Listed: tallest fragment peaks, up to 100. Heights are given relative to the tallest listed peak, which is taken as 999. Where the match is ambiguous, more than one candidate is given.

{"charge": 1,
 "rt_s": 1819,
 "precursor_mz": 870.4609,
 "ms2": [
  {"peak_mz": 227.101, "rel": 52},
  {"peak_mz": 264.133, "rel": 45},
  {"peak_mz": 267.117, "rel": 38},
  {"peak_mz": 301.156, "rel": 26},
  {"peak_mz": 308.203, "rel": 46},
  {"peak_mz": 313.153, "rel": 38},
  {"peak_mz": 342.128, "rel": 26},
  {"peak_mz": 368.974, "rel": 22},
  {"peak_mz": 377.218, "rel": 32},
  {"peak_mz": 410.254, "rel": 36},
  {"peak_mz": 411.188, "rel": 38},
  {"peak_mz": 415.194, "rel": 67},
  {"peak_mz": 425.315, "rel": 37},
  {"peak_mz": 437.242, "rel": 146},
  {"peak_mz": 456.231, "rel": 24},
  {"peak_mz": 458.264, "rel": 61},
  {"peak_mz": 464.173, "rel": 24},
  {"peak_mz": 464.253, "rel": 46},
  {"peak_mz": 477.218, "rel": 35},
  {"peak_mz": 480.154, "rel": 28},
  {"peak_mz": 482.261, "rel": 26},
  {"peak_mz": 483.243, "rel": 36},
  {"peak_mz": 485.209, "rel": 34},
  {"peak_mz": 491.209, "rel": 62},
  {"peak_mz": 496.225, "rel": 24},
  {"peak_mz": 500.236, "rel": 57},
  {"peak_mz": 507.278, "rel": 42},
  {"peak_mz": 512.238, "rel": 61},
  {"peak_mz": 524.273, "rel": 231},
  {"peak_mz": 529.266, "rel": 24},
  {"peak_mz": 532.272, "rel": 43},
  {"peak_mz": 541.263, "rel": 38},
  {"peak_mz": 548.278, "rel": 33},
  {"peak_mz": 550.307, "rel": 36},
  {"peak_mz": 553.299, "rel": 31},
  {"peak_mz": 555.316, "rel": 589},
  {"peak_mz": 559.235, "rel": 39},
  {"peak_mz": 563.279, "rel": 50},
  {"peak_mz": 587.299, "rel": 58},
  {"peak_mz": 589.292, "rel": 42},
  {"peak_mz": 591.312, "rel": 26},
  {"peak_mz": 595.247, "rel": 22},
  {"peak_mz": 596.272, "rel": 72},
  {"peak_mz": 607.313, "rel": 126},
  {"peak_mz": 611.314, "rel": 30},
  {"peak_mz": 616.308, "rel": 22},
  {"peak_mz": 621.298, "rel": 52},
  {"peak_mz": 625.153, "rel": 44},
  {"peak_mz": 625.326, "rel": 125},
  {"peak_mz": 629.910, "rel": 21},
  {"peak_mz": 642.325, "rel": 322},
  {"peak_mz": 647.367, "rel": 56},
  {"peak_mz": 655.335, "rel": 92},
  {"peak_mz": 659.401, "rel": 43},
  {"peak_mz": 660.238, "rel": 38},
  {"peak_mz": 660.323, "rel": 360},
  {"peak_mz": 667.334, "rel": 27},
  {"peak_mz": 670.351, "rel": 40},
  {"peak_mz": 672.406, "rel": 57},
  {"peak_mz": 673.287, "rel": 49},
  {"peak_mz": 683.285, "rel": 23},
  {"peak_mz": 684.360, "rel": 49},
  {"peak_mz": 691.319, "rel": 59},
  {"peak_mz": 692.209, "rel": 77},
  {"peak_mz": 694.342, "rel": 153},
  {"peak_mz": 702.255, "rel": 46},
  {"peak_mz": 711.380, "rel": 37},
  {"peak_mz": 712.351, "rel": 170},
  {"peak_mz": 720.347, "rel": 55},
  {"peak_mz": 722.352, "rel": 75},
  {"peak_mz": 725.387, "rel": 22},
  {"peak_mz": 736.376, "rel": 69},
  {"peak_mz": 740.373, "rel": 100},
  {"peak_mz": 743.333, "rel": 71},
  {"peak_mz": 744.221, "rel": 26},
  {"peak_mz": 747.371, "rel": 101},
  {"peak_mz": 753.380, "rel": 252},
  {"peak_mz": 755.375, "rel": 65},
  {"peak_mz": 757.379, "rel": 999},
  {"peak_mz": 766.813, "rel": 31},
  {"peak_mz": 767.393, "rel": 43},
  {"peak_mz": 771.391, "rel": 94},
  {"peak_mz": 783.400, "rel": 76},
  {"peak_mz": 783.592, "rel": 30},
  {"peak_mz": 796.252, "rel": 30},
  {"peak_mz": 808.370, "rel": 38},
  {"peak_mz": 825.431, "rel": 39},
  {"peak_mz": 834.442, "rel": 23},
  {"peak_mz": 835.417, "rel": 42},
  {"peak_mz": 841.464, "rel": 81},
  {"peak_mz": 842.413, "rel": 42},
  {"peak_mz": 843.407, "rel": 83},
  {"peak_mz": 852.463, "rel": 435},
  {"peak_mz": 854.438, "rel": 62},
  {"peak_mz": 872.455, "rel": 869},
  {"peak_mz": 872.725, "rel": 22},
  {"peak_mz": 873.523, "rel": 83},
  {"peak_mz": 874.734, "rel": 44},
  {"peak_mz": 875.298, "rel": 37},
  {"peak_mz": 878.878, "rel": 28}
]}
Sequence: LPPESTQV
Reliability: 0.99
Modifications: none; Elemental formula: C38H63N9O14; Precursor error: +4.8 ppm; Explained intensity: 37%; Bonds covered: 7 of 7; Protein match: Deoxyhypusine synthase (DHPS, P49366); Location: 24-31
Fragment matches:
mz,ion
308.203,b3
411.188,int. PPES
437.242,b4
512.238,int. PPEST
524.273,b5
563.279,y5
607.313,b6-H2O
625.326,b6
642.325,y6-H2O
660.323,y6
725.387,a7
753.380,b7
757.379,y7
852.463,precursor-H2O

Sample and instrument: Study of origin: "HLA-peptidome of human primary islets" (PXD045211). Origin (species): Homo sapiens. Sample conditions: material: pancreatic islets; clinical group: non-diabetic donor; treatment: none (untreated); extract: HLA class I-bound peptides (W6/32 immunoprecipitation). Which protease was used? None; the peptides were measured undigested. The measurements were made on timsTOF SCP.